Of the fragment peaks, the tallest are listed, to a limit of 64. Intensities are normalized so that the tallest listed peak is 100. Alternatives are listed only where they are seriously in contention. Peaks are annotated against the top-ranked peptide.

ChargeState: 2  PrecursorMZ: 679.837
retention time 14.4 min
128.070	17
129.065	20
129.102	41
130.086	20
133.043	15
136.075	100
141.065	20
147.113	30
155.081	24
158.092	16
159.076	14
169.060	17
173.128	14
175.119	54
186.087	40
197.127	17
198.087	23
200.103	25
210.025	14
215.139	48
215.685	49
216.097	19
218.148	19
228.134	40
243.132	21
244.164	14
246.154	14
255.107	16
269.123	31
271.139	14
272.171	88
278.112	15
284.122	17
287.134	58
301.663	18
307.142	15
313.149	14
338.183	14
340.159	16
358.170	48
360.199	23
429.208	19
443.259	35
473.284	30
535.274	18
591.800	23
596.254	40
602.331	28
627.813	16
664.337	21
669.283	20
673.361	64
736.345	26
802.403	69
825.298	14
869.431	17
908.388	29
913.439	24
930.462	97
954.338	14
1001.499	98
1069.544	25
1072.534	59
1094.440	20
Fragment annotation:
ion	m/z
y1+ +R	175.119
y2+ +A	246.154
y3+ +N	360.199
y4+ +L	473.284
y6+ +AE	673.361
y7+ +E	802.403
y8+ +Q	930.462
y9+ +A	1001.499
y10+ +A	1072.534
b2+ +AS	159.076
b3+ +Q	287.134
b4+ +A	358.170
b5+ +A	429.208
y1-NH3+	158.092
y8-NH3+	913.439
y11-H2O++	591.800
b2-H2O+	141.065
b3-H2O+	269.123
b4-H2O+	340.159
b7-NH3+	669.283
int NA	186.087
int SQ-H2O	198.087
int QA	200.103
int EL-CO	215.139
int SQ	216.097
int LN	228.134
int EL	243.132
int QAA	271.139
What it could be: {"ASQAAQEAELNAR": "99%"}
Chemical formula: C54H91N19O22
Calculated monoisotopic mass: 1357.6586 Da
Cleavages seen: 10 of 12
From protein: Laminin subunit gamma-1 (Lamc1, P02468)
Location: 1490-1502
Organism: Mus musculus
Neutral mass: 1357.659 Da
Cleavage: one end was not made by the enzyme

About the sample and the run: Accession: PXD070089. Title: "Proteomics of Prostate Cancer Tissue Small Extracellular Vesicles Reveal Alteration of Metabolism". organism=Mus musculus. Conditions of this sample: material: prostate tissue small extracellular vesicles; extract: ultracentrifugation with iodixanol density cushion. The digest was prepared with trypsin. Spectra were recorded on Q Exactive HF using HCD fragmentation.